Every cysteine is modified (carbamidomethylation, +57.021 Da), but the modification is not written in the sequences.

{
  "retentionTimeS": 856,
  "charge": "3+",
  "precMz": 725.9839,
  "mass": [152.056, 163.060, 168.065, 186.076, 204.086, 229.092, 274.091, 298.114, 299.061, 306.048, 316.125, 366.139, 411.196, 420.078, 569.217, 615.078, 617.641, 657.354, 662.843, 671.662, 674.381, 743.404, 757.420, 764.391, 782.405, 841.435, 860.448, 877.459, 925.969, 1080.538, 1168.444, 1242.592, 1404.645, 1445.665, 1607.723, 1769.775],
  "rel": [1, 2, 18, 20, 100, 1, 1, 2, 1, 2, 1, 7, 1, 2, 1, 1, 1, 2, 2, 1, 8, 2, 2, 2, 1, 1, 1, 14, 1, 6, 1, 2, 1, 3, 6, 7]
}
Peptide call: none found
Neutral mass: 2174.930 Da

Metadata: Digestion: trypsin. Fragmentation = HCD.